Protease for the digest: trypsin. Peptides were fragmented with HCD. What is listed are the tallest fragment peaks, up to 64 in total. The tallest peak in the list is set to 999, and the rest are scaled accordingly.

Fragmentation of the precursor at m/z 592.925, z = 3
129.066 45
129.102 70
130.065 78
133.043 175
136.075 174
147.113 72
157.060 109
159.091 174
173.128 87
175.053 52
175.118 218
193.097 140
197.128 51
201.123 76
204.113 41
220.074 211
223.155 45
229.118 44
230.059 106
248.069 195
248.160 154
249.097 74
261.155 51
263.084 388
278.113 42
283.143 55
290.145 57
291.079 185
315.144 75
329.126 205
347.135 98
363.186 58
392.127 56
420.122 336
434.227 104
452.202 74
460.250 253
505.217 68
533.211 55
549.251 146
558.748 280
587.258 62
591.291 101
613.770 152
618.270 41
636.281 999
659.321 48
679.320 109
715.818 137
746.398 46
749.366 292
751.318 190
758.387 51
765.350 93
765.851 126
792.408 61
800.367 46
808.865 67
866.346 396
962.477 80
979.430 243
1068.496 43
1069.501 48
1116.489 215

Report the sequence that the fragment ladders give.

Precursor m/z 592.925, charge 3+, neutral mass 1775.753 Da.

y ions: C-terminus first, starting mass water plus a proton (19.018):
y1 175.118: +156.100 = R
y2 290.145: +115.027 = D
y4 460.250: +170.105 = maybe A + V, or G + L/I; order not shown
y5 591.291: +131.041 = M
y6 751.318: +160.027 = C(+57.02)
y7 866.346: +115.028 = D
y8 979.430: +113.084 = L/I
y9 1116.489: +137.059 = H
Last y ion to MH+: 660.27 = a gap, not read here

Beginning at a proton (1.007), read the b ions from the N-terminus:
b2 248.069: +247.062 = maybe C(+57.02) + S; order not shown
b3 347.135: +99.066 = V
b4 533.211: +186.076 = W

The complement of y 1116.489 lies 128.07 from b 533.211: Q

So far the sequence reads [247.062]VWQHLDC[Carbamidomethyl]M[170.105]DR, with masses in place of the unread parts. L = Leu or Ile.

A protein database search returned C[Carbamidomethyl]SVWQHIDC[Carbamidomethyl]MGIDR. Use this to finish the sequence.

- C[Carbamidomethyl]S: calculated 247.063, observed 247.062
- GI: calculated 170.106, observed 170.105
Its calculated mass is 1775.754 Da, and the precursor gives 1775.753.

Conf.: 99%
Ions assigned: 175.118 [y1 +R], 290.145 [y2 +D], 460.250 [y4 +GI], 591.291 [y5 +M], 751.318 [y6 +C[Carbamidomethyl]], 866.346 [y7 +D], 979.430 [y8 +I], 1116.489 [y9 +H], 558.748 [y9++], 715.818 [y11++ +WQ], 765.350 [y12++ +V], 808.865 [y13++ +S], 248.069 [b2 +C[Carbamidomethyl]S], 347.135 [b3 +V], 533.211 [b4 +W], 613.770 [y10-H2O++], 230.059 [b2-H2O], 329.126 [b3-H2O], 505.217 [b8-NH3++], 133.043 [a1], 220.074 [a2], 201.123 [internal ID-CO], 229.118 [internal ID], 315.144 [internal WQ], 452.202 [internal WQH], 159.091 [imm W], 765.851 [y12++ iso1]